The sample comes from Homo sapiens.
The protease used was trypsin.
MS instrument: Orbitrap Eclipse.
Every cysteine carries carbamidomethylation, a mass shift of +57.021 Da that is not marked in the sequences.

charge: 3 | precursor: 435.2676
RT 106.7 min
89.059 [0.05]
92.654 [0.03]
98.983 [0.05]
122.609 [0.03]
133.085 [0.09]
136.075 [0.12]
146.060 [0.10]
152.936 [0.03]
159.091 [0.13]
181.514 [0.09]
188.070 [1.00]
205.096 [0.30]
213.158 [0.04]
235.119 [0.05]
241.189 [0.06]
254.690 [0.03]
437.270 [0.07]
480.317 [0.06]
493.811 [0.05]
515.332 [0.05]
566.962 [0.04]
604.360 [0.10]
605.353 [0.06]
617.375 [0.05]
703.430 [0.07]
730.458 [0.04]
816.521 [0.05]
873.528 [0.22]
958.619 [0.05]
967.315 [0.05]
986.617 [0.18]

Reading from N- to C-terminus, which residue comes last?
W = tryptophan.

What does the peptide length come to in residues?
Residue count: 12.

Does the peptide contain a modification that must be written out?
Negative.

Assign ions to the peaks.
205.096 [y1 +W], 604.360 [b6], 703.430 [b7 +V], 816.521 [b8 +L], 873.528 [b9 +G], 437.270 [b9++], 986.617 [b10 +L], 493.811 [b10++], 958.619 [a10], 617.375 [internal-PHLVLG], 159.091 [imm(W)]

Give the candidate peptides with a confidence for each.
AGKPHLVLGLLW - 99%

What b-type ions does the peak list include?
b6, b7, b8, b9 and b10.

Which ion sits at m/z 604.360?
The peak at m/z 604.360 comes from b6, that is, the first 6 residues (AGKPHL), charge 1+.

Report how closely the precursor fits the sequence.
The error is -0.2 ppm relative to the theoretical m/z of 435.2677.